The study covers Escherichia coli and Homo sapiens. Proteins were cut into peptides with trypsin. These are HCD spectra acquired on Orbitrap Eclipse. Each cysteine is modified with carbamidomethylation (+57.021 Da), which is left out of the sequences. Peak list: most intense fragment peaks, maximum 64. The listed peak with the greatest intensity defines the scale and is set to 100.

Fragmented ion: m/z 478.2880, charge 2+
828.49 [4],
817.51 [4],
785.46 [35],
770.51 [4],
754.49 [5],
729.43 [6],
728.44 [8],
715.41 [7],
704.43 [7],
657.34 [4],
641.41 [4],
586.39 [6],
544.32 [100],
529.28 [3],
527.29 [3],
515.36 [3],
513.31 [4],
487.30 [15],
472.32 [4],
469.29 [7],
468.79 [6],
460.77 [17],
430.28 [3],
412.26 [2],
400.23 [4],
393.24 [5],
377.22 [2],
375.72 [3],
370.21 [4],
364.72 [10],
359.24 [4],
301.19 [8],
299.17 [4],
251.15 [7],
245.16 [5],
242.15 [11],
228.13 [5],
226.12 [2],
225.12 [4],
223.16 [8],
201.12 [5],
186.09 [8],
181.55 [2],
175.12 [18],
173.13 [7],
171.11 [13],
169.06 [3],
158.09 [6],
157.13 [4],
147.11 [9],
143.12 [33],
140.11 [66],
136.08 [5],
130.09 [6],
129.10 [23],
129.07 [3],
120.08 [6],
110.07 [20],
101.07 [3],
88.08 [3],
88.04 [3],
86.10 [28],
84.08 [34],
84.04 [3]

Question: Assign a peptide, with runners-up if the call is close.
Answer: GLGK[Propionyl]GGAK[Propionyl]R
Confidence: probable, 90%

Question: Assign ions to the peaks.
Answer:
86.10: imm. L/I
101.07: int. GA-CO
129.07: int. GA
143.12: a2
158.09: y1-NH3
171.11: b2
175.12: y1
186.09: int. GGA
228.13: b3
242.15: int. GK[Propionyl]
299.17: b7 2+
359.24: y2
364.72: y6 2+
370.21: int. K[Propionyl]GGA
393.24: y7 2+
412.26: b4
430.28: y3
469.29: y4-H2O
487.30: y4
527.29: y5-NH3
544.32: y5
728.44: y6
785.46: y7

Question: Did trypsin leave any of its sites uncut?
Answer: There are none.

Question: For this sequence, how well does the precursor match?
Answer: We calculate m/z 478.2878, so the error is +0.4 ppm.